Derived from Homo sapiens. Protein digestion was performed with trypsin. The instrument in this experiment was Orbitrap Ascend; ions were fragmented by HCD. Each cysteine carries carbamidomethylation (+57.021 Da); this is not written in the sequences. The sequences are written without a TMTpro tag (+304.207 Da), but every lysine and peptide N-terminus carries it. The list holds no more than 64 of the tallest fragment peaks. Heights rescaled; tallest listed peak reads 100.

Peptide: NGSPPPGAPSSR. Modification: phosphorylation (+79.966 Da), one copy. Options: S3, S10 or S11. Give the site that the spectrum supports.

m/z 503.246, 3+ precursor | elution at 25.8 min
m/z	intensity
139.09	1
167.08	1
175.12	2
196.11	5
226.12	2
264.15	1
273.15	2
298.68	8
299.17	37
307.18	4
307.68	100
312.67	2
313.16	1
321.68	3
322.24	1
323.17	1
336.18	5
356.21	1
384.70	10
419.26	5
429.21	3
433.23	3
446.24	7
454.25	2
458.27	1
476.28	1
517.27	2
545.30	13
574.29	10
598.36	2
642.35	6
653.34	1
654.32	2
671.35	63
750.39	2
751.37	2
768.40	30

Ion(s) y8²⁺ at 384.70, y7 at 671.35 and y8 at 768.40: match for S3, no match for S10. Modification at S3 explains y8²⁺ at 384.70, y7 at 671.35 and y8 at 768.40; modification at S11 does not. The modification resides on S3; written in full, NGS(ph)PPPGAPSSR.

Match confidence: 0.99
Peak identities: y1 = 175.12, y4 = 446.24, y5 = 517.27, y6 = 574.29, y7 = 671.35, y7²⁺ = 336.18, y8 = 768.40, y8²⁺ = 384.70, y9²⁺ = 433.23, b1 = 419.26, b2 = 476.28, y4-NH3 = 429.21, y7-H2O = 653.34, y7-NH3 = 654.32, y8-H2O = 750.39, y8-NH3 = 751.37, b2-H2O = 458.27, b3-H3PO4 = 545.30, b4-H3PO4 = 642.35, internal-PGA = 226.12, internal-PPGA = 323.17